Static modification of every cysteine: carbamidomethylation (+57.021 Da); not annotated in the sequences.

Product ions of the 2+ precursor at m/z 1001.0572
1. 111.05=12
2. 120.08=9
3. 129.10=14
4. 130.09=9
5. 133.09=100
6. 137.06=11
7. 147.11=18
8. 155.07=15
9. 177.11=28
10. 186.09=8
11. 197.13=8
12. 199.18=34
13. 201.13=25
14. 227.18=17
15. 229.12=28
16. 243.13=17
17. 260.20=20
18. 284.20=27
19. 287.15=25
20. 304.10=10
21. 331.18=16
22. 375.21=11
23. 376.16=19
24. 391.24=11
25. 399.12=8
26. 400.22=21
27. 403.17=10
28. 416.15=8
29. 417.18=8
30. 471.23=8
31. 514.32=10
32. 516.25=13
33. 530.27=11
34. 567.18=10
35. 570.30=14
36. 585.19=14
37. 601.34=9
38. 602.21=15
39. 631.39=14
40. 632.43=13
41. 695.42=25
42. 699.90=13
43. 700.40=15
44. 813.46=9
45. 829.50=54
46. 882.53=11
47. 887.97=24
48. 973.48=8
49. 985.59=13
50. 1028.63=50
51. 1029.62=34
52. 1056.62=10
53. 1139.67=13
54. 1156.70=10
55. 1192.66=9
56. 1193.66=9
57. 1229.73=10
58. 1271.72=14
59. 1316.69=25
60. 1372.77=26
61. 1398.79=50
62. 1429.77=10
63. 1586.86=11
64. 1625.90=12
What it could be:
- IIGMDVTDQPALDKLMIK	99%
Theoretical neutral mass: 2000.0686 Da
Precursor error: +15.6 ppm
Matched intensity: 31%
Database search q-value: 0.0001
Precursor neutral mass: 2000.100 Da
Identified fragments:
- 129.10: y1-H2O
- 130.09: y1-NH3
- 147.11: y1
- 199.18: a2
- 227.18: b2
- 260.20: y2
- 284.20: b3
- 304.10: internal GMD
- 391.24: y3
- 403.17: internal GMDV
- 417.18: internal IGMD
- 530.27: b5
- 632.43: y5
- 887.97: y16 2+
- 973.48: b9
- 1028.63: y9
- 1139.67: y10-NH3
- 1156.70: y10
- 1271.72: y11
- 1372.77: y12
- 1586.86: y14
Probable second peptide in the scan: ANDDGEPSGTAGVPMLEVLK/2 at m/z 1000.50, with b2 186.09, b4 416.15, b6 602.21, y7 829.50, y9 985.59, y10 1056.62, y14 1398.79

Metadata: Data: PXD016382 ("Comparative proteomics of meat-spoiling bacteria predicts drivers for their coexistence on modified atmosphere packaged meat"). Experimental condition: material: bacterial cells; medium: meat simulation medium; time: exponential growth phase. Digestion enzyme: trypsin. Spectra were acquired by HCD fragmentation; the instrument was Q Exactive HF-X.